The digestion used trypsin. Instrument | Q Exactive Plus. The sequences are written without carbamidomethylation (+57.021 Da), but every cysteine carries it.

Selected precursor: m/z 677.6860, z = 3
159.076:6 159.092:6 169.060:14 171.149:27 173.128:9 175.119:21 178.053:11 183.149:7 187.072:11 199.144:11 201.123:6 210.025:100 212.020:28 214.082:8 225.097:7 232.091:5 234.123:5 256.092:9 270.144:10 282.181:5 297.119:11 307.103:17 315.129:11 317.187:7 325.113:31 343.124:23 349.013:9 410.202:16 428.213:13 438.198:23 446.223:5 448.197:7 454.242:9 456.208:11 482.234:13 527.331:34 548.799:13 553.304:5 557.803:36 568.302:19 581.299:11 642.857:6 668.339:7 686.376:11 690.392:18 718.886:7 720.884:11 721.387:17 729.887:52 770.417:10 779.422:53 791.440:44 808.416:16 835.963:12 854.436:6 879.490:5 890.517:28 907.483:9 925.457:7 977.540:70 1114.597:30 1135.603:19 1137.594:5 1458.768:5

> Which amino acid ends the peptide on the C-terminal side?
It is arginine (R).

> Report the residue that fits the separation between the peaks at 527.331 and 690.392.
The gap amounts to 163.061; the matching residue is tyrosine (Y) at residue mass 163.063.

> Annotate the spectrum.
175.119 = y1 +R, 527.331 = y5, 690.392 = y6 +Y, 791.440 = y7 +T, 890.517 = y8 +V, 977.540 = y9 +S, 1114.597 = y10 +H, 557.803 = y10(2+), 642.857 = y12(2+) +GL, 686.376 = y13(2+) +S, 1458.768 = y14 +S, 729.887 = y14(2+), 779.422 = y15(2+) +V, 835.963 = y16(2+) +L, 187.072 = b2 +EG, 548.799 = y10-18(2+), 720.884 = y14-18(2+), 770.417 = y15-18(2+), 169.060 = b2-18, 256.092 = b3-18, 343.124 = b4-18, 456.208 = b5-18, 159.076 = a2, 173.128 = int SL-28, 201.123 = int SL, 214.082 = int GSS-18, 225.097 = int HS, 232.091 = int GSS, 282.181 = int PLA, 721.387 = y14-18(2+)+i

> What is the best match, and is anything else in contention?
1) EGSSLVSSGLHSVTYPLAAR: 0.99

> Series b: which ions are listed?
b2.

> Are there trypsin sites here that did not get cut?
None present.

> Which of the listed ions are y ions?
y1, y5, y6, y7, y8, y9, y10, y12, y13, y14, y15 and y16.

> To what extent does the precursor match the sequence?
theoretical_mz=677.6884; error=-3.5 ppm.